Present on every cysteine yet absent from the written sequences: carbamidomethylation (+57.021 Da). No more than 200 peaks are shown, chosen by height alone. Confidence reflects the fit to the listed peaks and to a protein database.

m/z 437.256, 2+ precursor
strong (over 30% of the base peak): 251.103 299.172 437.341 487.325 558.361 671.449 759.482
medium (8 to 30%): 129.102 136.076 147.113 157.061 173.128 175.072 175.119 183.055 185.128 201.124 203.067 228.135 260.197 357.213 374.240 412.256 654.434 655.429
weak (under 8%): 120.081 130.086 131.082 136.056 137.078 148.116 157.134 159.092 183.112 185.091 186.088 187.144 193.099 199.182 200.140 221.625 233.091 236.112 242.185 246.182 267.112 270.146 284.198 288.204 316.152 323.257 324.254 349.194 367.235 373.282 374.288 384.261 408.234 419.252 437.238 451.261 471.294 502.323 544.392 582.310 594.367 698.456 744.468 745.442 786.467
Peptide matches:
#1 SDIALNIK (0.99)
Bond coverage: 7 of 7
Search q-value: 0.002
Measured neutral mass: 872.497 Da
Residues the ladder does not order: none
Assigned peaks: 558.361 (y5), 671.449 (y6), 299.172 (ALN internal), 487.325 (y4), 147.113 (y1), 175.072 (a2), 129.102 (y1-H2O), 412.256 (IALN internal), 203.067 (b2), 260.197 (y2), 228.135 (LN internal), 374.240 (y3), 185.128 (IA internal), 357.213 (y3-NH3), 786.467 (y7), 130.086 (y1-NH3), 200.140 (LN-CO internal), 316.152 (b3), 157.134 (IA-CO internal), 148.116 (y1 M+1), 242.185 (y2-H2O)

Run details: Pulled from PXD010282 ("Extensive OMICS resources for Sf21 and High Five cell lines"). The study's record names Spodoptera frugiperda and Trichoplusia ni. The sample: strain: High Five; material: cells; extract: tryptic peptides, high pH reversed-phase prefractionated; method: MaxQuant Andromeda peak list, HCD FTMS. Digestion protease: trypsin. Fragment m/z values are singly charged equivalents where a charge could be assigned, and as recorded otherwise.